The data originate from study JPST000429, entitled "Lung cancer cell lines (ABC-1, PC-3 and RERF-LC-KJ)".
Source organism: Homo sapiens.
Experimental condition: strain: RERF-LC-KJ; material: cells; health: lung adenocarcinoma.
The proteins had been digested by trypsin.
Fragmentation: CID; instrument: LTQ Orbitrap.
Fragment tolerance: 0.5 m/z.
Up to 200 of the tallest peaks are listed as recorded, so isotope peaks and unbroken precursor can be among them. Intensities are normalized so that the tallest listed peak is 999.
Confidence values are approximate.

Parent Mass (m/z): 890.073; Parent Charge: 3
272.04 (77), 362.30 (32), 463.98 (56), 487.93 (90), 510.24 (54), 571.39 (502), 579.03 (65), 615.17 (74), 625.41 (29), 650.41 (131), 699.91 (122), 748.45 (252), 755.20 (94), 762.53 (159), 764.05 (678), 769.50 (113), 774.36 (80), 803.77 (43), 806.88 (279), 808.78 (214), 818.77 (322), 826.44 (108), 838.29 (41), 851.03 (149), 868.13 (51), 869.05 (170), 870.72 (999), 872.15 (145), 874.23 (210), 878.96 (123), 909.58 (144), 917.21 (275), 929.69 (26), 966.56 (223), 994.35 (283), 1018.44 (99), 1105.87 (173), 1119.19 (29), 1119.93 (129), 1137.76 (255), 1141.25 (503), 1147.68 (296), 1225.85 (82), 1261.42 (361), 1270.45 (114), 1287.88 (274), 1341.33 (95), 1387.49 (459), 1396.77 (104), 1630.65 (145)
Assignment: MVM[Oxidation]PSWFDLM[Oxidation]GLSPDAPEDEAGIK
Estimated probability: 0.60
Other possibilities: M[Oxidation]VMPSWFDLM[Oxidation]GLSPDAPEDEAGIK [0.20]; M[Oxidation]VM[Oxidation]PSWFDLMGLSPDAPEDEAGIK [0.05]
From protein: Acyl-protein thioesterase 2 (LYPLA2, O95372)
Protein positions: 70-93
Organism: Homo sapiens
Identified fragments (top candidate): y11++ 571.39; y14++ 699.91; b6 748.45; b13++ 764.05; b14-H2O++ 803.77; b15++ 870.72; y9 929.69; b20++ 1141.25; b23++ 1261.42; b10 1270.45